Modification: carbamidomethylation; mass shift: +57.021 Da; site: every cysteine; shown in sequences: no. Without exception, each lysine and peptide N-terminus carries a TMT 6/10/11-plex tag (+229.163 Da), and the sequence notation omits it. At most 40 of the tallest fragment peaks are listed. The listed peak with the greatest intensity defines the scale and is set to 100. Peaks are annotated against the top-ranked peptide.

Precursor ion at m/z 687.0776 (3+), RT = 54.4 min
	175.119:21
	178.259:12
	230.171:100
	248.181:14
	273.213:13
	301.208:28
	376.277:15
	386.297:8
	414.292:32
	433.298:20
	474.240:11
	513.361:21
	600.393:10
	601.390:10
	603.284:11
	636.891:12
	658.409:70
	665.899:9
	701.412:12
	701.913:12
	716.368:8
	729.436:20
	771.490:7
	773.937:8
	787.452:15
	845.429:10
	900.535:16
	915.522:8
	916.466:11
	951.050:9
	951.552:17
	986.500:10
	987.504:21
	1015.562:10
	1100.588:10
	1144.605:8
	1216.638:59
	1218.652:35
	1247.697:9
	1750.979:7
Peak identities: y1 376.277; y2 433.298; y4 658.409; y5 787.452; y7^2+ 665.899; y9^2+ 773.937; b1 301.208; b2 414.292; b3 513.361; b4 600.393; b5 729.436; b6 915.522; b7^2+ 636.891; b8^2+ 701.412; a1 273.213; a2 386.297; whole tag 230.171; b8^2+ isotope 701.913
Sequence: ALVSEWKEPQGK
Probability: 99%
Mods: only the fixed ones | Molecular formula: C86[13C]12H158N19[15N]3O25 | Monoisotopic mass: 2058.2082 Da | Error: +1.3 ppm | Explained intensity: 56% | Cleavages seen: 10 of 11 | Protein match: DNA damage-binding protein 1 (Ddb1, A0A9J7FL88) | Protein's organism: Cricetulus griseus | Observed mass: 2058.211 Da | Stretches of unproven order: P9-Q10

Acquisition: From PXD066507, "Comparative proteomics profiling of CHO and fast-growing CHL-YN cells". Species sampled: Cricetulus griseus. Cleaved with trypsin. The measurements used Orbitrap Fusion Lumos as the mass spectrometer and HCD for fragmentation.